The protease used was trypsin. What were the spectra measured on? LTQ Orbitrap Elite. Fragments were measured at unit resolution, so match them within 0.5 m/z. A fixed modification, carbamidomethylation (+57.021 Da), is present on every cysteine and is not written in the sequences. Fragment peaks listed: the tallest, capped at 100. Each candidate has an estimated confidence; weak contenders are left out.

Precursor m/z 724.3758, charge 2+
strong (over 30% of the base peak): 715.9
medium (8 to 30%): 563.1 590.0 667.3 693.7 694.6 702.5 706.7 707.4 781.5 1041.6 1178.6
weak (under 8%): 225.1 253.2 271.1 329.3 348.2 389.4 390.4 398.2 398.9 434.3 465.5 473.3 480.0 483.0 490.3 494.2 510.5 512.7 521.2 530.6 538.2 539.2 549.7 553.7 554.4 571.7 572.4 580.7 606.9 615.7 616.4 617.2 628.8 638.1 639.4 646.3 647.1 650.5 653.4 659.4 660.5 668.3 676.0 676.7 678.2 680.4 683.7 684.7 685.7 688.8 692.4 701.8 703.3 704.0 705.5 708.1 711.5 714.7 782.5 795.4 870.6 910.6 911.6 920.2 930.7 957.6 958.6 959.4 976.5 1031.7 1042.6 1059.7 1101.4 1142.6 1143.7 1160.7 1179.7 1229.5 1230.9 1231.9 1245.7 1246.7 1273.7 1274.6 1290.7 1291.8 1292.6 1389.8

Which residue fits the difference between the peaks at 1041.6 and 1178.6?
Difference 137.0, in line with histidine (H) (residue mass 137.1).

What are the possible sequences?
RIHMEQYTTLR
Match confidence: 99%

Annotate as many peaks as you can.
253.2 → b2-NH3
390.4 → b3-NH3
490.3 → y4
590.0 → y9^2+
639.4 → a5
650.5 → b5-NH3
653.4 → y5
667.3 → b5
668.3 → b5 M+1
781.5 → y6
782.5 → y6 M+1
795.4 → b6
958.6 → b7
959.4 → b7 M+1
1041.6 → y8
1059.7 → b8
1142.6 → b9-H2O
1143.7 → b9-NH3
1178.6 → y9
1179.7 → y9 M+1
1245.7 → a10
1291.8 → y10

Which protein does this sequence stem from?
Ribosomal protein L11, putative (30M24.135, Q586R9), residues 219 to 229.

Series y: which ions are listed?
y4, y5, y6, y8, y9 and y10.

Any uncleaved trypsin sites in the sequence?
The number of missed sites is 1: after R1.

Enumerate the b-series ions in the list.
b5, b6, b7 and b8.